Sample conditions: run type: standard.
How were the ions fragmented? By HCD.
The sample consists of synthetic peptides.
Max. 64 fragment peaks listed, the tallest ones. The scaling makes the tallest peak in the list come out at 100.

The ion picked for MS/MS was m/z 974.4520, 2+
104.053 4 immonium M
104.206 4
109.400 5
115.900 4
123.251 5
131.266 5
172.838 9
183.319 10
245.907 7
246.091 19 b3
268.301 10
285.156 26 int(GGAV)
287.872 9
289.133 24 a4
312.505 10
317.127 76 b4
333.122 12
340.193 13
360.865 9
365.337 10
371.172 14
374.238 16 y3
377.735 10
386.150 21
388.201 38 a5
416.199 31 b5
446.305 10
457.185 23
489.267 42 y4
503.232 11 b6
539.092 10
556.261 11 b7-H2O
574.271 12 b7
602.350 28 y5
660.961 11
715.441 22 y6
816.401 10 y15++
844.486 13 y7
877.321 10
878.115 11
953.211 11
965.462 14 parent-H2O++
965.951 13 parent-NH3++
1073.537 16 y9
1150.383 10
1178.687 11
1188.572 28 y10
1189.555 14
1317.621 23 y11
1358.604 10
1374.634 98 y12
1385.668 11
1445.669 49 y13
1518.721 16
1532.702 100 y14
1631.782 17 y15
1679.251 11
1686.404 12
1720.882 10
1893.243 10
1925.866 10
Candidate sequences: {"MGGAVSAGEDNDELIDNLK": "99%"}
PTMs: none
Error: +0.2 ppm
Matched intensity: 66%
Measured neutral mass: 1946.889 Da